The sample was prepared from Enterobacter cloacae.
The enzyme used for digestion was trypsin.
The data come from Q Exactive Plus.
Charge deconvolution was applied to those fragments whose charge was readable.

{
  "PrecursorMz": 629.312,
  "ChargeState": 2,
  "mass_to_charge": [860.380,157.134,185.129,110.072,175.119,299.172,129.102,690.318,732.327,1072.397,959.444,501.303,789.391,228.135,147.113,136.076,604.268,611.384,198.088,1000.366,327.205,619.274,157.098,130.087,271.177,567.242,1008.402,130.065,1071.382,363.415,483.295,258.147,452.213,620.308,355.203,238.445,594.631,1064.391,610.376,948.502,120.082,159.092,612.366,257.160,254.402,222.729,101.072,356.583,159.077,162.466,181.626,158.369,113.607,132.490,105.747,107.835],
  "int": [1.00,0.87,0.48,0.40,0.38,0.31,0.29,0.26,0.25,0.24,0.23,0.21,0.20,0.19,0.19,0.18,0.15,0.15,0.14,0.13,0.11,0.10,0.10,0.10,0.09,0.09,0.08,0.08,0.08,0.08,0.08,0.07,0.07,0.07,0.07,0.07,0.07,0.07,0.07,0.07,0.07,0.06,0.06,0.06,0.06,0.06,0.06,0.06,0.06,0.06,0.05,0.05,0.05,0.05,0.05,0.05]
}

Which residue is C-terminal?
R, that is, arginine.

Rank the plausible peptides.
1) VGAAVGAGAGNEER - 0.99

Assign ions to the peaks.
129.102: a2, 157.098: b2, 175.119: y1, 228.135: b3, 271.177: a4, 299.172: b4, 604.268: y5, 620.308: parent-H2O²⁺, 732.327: y7, 860.380: y9, 959.444: y10

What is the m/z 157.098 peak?
m/z 157.098, ion b2, the first 2 residues (VG), charge 1+.

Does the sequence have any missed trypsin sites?
There are none.

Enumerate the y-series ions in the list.
y1, y5, y7, y9 and y10.